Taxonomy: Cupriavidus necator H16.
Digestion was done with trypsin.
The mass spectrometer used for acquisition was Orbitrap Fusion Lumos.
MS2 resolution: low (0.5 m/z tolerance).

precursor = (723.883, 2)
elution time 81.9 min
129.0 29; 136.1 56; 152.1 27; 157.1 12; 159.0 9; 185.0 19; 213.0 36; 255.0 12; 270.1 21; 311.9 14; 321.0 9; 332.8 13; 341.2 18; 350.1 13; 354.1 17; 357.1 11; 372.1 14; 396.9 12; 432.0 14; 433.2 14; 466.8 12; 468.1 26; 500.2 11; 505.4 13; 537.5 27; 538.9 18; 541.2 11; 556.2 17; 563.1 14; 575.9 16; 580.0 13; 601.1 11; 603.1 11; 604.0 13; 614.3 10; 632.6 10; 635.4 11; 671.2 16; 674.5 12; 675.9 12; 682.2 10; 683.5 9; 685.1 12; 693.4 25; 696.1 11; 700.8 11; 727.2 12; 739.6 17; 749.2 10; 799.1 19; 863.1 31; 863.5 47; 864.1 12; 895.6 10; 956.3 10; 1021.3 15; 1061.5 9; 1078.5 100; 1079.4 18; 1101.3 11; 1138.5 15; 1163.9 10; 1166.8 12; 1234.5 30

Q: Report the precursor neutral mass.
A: The m/z less the proton mass (1.00728), all multiplied by 2, is 1445.751 Da.

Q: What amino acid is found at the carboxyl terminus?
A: K, that is, lysine.

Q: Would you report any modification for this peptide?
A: Modifications to report: none.

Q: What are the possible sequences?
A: IVGVGSAPADFTANK (prob. 99%)

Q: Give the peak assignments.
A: y1-H2O 129.0, a2 185.0, b2 213.0, b3 270.1, a4 341.2, y4 433.2, y8 863.5, y10 1021.3, y11 1078.5, y11 iso1 1079.4, y13 1234.5

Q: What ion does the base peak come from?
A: m/z 1078.5 is y11: the last 11 residues (GSAPADFTANK), charge 1+.